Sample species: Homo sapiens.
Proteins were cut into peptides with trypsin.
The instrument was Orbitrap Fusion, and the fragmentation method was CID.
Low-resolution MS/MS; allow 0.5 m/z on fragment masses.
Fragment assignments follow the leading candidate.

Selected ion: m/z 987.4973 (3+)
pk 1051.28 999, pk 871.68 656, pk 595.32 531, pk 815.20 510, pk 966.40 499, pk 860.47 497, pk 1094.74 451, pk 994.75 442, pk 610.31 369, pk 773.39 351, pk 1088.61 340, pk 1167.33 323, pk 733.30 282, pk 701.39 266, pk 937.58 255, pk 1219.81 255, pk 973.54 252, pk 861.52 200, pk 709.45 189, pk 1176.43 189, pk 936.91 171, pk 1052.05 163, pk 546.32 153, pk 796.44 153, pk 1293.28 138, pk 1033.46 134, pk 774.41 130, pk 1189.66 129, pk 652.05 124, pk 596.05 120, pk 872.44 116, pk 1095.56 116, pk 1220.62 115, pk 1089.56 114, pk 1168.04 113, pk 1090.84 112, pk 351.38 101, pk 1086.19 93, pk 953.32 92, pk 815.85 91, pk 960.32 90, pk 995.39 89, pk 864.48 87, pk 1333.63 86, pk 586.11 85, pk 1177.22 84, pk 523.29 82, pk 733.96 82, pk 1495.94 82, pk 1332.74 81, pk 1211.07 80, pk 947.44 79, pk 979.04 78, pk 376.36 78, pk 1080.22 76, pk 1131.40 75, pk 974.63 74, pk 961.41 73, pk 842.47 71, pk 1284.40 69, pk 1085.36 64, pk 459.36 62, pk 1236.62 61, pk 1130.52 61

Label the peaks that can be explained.
- y1 +K(tmt), 376.36
- y2 +M(ox), 523.29
- y3 +S, 610.31
- y4 +Y, 773.39
- y5 +S, 860.47
- y6 +L, 973.54
- y7 +D, 1088.61
- y9 +LM, 1332.74
- y16^2+, 1130.52
- b4, 701.39
- b4^2+, 351.38
- b5 +Y, 864.48
- b8 +PID, 1189.66
- b8^2+, 595.32
- b9^2+ +L, 652.05
- b10^2+ +Y, 733.30
- b11^2+ +Y, 815.20
- b12^2+ +L, 871.68
- b13^2+ +M, 936.91
- b14^2+ +D, 994.75
- b15^2+ +L, 1051.28
- b16^2+ +S, 1094.74
- b17^2+ +Y, 1176.43
- b18^2+ +S, 1219.81
- b19^2+ +M(ox), 1293.28
- y5-H2O, 842.47
- b17-H2O^2+, 1167.33
- y4 isotope, 774.41
- y5 isotope, 861.52
- y6 isotope, 974.63
- y7 isotope, 1089.56

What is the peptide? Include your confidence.
- (tmt)-RAEDYPIDLYYLMDLSYSM(ox)K(tmt) - 99%